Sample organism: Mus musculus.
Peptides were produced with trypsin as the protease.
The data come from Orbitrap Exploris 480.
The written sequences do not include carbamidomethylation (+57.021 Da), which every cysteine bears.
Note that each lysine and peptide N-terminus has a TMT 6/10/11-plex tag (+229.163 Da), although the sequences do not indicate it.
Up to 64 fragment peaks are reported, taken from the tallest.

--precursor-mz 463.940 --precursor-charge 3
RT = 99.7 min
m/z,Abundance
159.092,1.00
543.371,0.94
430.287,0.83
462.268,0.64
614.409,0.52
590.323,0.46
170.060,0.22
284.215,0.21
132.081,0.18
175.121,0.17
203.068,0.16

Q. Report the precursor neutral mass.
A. With 1.00728 as the proton mass, (m/z − 1.00728) × 3 = 1388.798 Da.

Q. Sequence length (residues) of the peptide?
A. Residue count: 10.

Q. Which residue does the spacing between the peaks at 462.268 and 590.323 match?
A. The observed gap, 128.055, agrees with the residue mass of glutamine (Q), 128.059.

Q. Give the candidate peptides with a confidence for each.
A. {"SLLAWQSLSR": 0.99}

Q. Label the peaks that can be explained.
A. 159.092 immonium W, 175.121 y1, 430.287 b2, 462.268 y4, 543.371 b3, 590.323 y5, 614.409 b4

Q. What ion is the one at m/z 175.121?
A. The peak at m/z 175.121 is y1: the last residue (R), charge 1+.

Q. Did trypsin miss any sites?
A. Zero missed sites.